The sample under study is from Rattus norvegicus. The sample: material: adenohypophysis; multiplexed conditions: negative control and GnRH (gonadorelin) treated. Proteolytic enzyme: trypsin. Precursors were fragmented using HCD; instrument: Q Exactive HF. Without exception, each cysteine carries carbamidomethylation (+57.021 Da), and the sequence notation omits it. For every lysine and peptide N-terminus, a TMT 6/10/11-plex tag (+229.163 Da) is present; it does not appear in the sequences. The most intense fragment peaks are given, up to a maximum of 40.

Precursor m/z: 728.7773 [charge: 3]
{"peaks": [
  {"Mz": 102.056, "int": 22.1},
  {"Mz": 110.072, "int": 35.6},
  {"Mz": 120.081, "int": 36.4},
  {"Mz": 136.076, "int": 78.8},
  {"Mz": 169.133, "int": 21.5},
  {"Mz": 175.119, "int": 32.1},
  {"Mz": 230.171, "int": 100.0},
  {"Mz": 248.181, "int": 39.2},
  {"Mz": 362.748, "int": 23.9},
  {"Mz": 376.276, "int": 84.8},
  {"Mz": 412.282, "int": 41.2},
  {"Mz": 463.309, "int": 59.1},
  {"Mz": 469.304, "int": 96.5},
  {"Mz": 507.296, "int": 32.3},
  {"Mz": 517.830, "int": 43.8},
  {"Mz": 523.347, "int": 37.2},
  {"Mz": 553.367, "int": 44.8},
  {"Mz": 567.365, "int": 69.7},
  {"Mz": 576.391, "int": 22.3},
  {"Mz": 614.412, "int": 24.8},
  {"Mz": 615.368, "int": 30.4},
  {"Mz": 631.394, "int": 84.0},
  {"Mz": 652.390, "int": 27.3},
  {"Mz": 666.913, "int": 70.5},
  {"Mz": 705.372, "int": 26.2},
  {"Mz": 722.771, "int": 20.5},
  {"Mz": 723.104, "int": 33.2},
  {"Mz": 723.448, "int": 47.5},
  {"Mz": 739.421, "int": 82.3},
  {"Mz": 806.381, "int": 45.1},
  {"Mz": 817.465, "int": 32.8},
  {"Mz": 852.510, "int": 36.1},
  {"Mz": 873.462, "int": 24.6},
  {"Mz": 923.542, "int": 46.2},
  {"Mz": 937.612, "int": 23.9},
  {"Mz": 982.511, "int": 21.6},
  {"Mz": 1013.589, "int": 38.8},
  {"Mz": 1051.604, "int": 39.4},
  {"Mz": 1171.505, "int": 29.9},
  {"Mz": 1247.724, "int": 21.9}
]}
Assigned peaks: immonium E (102.056), immonium H (110.072), immonium F (120.081), intact tag (230.171), b2++ (362.748), y1 (376.276), b3++ (412.282), b4++ (469.304), b5++ (517.830), y2 (523.347), b6++ (567.365), b7++ (631.394), y3 (652.390), b8++ (666.913), p-H2O+++ (722.771), p-NH3+++ (723.104), y4 (739.421), y5 (852.510), y6 (923.542), y7 (1051.604), y9 (1247.724)
Best hit: KHVNPVQALSEFK, very strong
Formula: C92[13C]12H169N22[15N]3O25
Theoretical neutral mass: 2183.3035 Da
Mass error: +3.0 ppm
Bonds covered: 11 of 12
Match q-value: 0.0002
Protein's organism: Rattus norvegicus
Measured neutral mass: 2183.310 Da